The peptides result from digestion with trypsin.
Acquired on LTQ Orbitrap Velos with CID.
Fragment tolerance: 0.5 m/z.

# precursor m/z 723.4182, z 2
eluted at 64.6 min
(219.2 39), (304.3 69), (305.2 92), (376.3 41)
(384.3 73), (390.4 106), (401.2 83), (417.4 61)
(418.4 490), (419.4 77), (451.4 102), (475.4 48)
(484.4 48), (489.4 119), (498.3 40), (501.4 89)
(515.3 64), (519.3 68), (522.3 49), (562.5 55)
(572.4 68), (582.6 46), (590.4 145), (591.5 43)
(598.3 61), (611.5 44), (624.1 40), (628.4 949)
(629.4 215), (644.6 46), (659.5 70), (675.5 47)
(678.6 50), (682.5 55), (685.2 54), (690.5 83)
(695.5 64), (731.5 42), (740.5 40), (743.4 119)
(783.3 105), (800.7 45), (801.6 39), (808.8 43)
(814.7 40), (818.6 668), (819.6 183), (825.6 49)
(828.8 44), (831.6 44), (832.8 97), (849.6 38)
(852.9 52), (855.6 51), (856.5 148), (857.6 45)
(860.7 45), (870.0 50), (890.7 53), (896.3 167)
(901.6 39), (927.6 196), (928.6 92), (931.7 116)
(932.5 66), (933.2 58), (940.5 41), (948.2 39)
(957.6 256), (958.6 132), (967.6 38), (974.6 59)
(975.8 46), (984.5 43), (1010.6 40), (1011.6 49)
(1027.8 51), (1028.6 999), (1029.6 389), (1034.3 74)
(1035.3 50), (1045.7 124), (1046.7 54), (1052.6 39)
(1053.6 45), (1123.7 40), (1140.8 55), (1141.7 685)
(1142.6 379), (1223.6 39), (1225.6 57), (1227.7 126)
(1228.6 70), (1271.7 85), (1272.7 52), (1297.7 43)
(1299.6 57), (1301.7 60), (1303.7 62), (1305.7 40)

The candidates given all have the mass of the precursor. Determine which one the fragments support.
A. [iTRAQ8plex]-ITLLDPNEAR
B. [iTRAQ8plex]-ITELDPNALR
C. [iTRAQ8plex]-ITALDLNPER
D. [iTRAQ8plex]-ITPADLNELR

The answer is C, [iTRAQ8plex]-ITALDLNPER. b and y ions matched to peaks: 10 for A, 7 for B, 16 for C and 9 for D.

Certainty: firm
Peak annotations: {"y2": 304.3, "y3-NH3": 384.3, "a1": 390.4, "y3": 401.2, "b1": 418.4, "b1 iso1": 419.4, "y4-NH3": 498.3, "b2-H2O": 501.4, "y4": 515.3, "b2": 519.3, "a3": 562.5, "b3-H2O": 572.4, "b3": 590.4, "b3 iso1": 591.5, "y5": 628.4, "y5 iso1": 629.4, "a4": 675.5, "y6": 743.4, "b5": 818.6, "b5 iso1": 819.6, "y7": 856.5, "y7 iso1": 857.6, "y8": 927.6, "y8 iso1": 928.6, "b6": 931.7, "b6 iso1": 932.5, "y9-H2O": 1010.6, "y9-NH3": 1011.6, "b7-H2O": 1027.8, "y9": 1028.6, "y9 iso1": 1029.6, "b7": 1045.7, "b7 iso1": 1046.7, "b9": 1271.7, "b9 iso1": 1272.7}